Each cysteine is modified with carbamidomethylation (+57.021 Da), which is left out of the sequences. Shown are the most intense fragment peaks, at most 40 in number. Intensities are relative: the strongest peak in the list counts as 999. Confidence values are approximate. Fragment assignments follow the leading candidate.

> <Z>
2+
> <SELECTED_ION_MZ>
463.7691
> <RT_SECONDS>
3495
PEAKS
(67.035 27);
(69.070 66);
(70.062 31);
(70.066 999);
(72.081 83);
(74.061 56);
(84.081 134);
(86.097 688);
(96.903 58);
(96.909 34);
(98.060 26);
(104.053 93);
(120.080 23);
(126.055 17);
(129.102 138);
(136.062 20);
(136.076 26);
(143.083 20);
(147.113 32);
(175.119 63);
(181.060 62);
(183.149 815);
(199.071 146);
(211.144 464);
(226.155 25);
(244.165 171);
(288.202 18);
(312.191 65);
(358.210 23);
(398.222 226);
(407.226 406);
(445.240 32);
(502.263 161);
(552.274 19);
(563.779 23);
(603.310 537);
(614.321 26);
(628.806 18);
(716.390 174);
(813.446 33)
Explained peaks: 147.113 = y1; 244.165 = y2; 358.210 = y3; 445.240 = y4; 502.263 = y5; 603.310 = y6; 716.390 = y7; 813.446 = y8; 407.226 = y8^2+; 211.144 = b2; 129.102 = y1-H2O; 226.155 = y2-H2O; 398.222 = y8-H2O^2+; 183.149 = a2; 312.191 = int(PLT); 70.066 = imm(P); 74.061 = imm(T); 84.081 = imm(K-NH3); 86.097 = imm(L/I)
Peptide matches: {"IPLTGSNPK": 0.99}
Elemental formula: C41H71N11O13; Share of listed intensity explained: 85%; Bond coverage: 8 of 8; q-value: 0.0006; Order not shown by the fragments: none

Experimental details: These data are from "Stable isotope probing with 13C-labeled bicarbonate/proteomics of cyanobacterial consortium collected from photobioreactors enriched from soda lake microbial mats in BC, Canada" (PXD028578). The sample: organism: cyanobacterial consortium (Candidatus Phormidium alkaliphilum with heterotrophic bacteria); material: cell pellet; treatment: 13C-bicarbonate (2% 13C); setting: stirred photobioreactor, 16:8 h light:dark. Digestion protease: trypsin. Measured on Q Exactive (HCD).